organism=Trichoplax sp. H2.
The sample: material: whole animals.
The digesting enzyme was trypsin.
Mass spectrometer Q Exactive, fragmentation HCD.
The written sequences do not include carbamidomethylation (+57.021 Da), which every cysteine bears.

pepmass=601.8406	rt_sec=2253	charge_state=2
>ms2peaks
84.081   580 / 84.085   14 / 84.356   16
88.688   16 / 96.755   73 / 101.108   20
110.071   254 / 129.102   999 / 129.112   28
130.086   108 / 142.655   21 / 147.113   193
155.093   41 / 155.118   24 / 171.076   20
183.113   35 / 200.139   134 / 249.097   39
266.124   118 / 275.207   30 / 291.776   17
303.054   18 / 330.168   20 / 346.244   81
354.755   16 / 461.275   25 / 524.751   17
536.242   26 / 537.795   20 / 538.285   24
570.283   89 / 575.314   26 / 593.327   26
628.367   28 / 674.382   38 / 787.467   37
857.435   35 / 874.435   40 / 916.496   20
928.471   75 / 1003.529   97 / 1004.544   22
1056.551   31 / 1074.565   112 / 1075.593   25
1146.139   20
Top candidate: KASELVNDAKK
Assignment confidence: 99%
Modified residues: none | Theoretical neutral mass: 1201.6667 Da | Observed mass: 1201.667 Da
Explained peaks: 147.113 [y1]; 275.207 [y2]; 346.244 [y3]; 461.275 [y4]; 575.314 [y5]; 674.382 [y6]; 787.467 [y7]; 916.496 [y8]; 1003.529 [y9]; 1074.565 [y10]; 537.795 [y10++]; 200.139 [b2]; 628.367 [b6]; 857.435 [b8]; 928.471 [b9]; 1056.551 [b10]; 129.102 [y1-H2O]; 130.086 [y1-NH3]; 183.113 [b2-NH3]; 101.108 [a1]; 593.327 [parent-NH3++]; 330.168 [SEL internal]; 84.081 [Imm-K-NH3]